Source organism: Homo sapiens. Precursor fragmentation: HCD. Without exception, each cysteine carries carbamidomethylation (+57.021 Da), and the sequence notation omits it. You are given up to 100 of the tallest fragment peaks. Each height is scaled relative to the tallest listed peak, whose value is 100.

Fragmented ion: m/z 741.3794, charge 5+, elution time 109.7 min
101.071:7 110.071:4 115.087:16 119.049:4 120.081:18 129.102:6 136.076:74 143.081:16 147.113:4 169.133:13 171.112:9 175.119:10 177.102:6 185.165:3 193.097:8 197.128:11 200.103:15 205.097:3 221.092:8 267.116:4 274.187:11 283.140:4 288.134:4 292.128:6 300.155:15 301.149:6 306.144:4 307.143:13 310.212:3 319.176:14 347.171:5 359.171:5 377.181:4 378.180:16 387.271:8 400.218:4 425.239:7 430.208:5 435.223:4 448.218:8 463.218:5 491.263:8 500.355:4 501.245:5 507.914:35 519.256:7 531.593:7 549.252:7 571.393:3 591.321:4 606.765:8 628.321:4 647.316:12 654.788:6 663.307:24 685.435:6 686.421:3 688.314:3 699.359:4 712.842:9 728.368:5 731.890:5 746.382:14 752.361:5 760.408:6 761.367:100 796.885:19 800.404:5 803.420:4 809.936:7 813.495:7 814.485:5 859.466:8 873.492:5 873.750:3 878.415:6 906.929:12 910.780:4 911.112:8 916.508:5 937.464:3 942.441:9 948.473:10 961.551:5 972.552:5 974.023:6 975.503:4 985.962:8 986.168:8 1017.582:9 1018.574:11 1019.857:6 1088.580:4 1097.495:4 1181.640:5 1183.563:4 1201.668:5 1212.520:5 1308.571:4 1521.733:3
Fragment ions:
101.071  Imm-Q
110.071  Imm-H
115.087  a2
120.081  Imm-F
129.102  y1-H2O
136.076  Imm-Y
143.081  b2
147.113  y1
169.133  PV-CO internal
177.102  GF-CO internal
193.097  GY-CO internal
197.128  PV internal
200.103  b3
205.097  GF internal
221.092  GY internal
283.140  PGQ internal
288.134  GFT-H2O internal
292.128  AGY internal
301.149  TAQ internal
306.144  GFT internal
307.143  y2
310.212  PVL internal
319.176  a4
347.171  b4
377.181  AGFT internal
378.180  y3
400.218  TAQV internal
425.239  PVLD internal
430.208  b5-H2O
448.218  b5
491.263  y4
501.245  b6-H2O
507.914  y13^3
519.256  b6
531.593  y14^3
549.252  y9^2
606.765  y10^2
628.321  y5
647.316  b7
654.788  y11-NH3^2
663.307  y11^2
699.359  y6
712.842  y12^2
728.368  b8-H2O
746.382  b8
752.361  y13-H2O^2
761.367  y13^2
796.885  y14^2
800.404  y7
809.936  b16^2
859.466  b9
878.415  y15^2
906.929  y16^2
910.780  y25^3
911.112  y25^3 iso1
937.464  y8
942.441  y17^2
948.473  y26^3
972.552  b10
974.023  b20^2
985.962  y18^2
986.168  y27^3
1097.495  y9
1183.563  y22^2
1212.520  y10
1308.571  y11-NH3
1521.733  y13
Proposed peptides:
- AAGFTAQVIILNHPGQISAGYAPVLDCHTAHIACK via the M+1 peak 90%
Formula: C164H257N47O47S2
Monoisotopic mass: 3700.8606 Da
Share of listed intensity explained: 79%
Source protein: Elongation factor 1-alpha 1 (EEF1A1, P68104)
Protein positions: 337-371
Organism: Homo sapiens
Observed mass: 3701.861 Da (M+1 peak)
Residues whose order the peaks leave open: L11-H13, P14-Q16